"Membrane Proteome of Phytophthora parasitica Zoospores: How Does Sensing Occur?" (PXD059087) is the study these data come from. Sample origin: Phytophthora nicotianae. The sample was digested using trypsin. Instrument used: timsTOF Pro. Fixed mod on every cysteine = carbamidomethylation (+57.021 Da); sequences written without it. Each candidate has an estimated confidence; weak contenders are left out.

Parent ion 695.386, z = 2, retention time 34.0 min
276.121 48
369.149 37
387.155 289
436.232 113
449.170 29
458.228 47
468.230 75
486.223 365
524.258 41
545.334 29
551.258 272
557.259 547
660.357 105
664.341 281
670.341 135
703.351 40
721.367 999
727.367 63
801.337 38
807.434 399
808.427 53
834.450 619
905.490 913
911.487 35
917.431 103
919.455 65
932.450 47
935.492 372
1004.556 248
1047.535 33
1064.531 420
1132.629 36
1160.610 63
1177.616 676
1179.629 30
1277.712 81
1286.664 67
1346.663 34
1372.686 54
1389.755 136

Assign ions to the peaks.
1177.616 (y10), 1064.531 (y9), 807.434 (y7), 935.492 (y8), 660.357 (y6), 524.258 (y9-NH3++), 545.334 (y5), 449.170 (internal-FDDA)

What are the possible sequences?
LVLEQFDDALVK
Confidence in the match: firm
Could also be: none

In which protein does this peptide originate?
P-type Ca(2+) transporter (L917_13045, W2KRL9), residues 56 to 67 (other genes whose proteins hold it: 3).

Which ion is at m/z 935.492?
You are looking at y8 at m/z 935.492, which corresponds to the last 8 residues (QFDDALVK), charge 1+.